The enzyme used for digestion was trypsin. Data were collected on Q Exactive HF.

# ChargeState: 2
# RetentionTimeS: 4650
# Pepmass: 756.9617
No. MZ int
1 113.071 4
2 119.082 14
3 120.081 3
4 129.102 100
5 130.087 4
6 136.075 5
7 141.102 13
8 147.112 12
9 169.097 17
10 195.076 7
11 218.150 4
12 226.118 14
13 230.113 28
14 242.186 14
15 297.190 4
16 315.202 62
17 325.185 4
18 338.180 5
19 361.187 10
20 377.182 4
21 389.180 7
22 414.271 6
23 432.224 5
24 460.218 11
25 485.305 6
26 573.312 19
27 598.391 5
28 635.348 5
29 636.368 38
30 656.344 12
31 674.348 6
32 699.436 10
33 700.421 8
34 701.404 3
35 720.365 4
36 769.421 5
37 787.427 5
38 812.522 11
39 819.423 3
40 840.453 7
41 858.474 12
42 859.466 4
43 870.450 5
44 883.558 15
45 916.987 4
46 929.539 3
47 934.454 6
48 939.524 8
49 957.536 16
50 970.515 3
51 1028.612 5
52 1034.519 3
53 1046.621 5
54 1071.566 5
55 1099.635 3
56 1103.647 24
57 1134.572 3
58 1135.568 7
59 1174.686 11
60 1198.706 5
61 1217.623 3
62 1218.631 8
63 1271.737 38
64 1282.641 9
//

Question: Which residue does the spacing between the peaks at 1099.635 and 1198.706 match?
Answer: Between the peaks lies a gap of 99.071, matching valine (V), for which the residue mass is 99.068.

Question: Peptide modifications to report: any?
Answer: No reportable modification.

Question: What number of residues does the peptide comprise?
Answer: Number of residues: 15.

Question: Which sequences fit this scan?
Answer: LKPAGYALTIAVPAK, almost certain, 99%

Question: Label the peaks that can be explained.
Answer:
129.102 y1-H2O
315.202 y3
636.368 y13++
1271.737 y13
1103.647 y11
169.097 internal PA
883.558 y9
226.118 internal PAG
242.186 b2
141.102 internal PA-CO
147.112 y1
460.218 internal PAGYA
812.522 y8
1174.686 y12
699.436 y7
700.421 y14++
389.180 internal PAGY
414.271 y4
485.305 y5
1028.612 b10
1198.706 b12
598.391 y6
136.075 immonium Y
1046.621 y10
218.150 y2
297.190 y3-H2O
130.087 y1-NH3
701.404 b7
1099.635 b11

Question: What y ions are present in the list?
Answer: y1, y2, y3, y4, y5, y6, y7, y8, y9, y10, y11, y12, y13 and y14.

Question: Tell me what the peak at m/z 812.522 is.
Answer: m/z 812.522 = y8; the last 8 residues (LTIAVPAK), charge 1+.

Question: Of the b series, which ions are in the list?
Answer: b2, b7, b10, b11 and b12.

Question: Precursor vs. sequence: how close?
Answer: The expected m/z is 756.9611, making the error +0.9 ppm.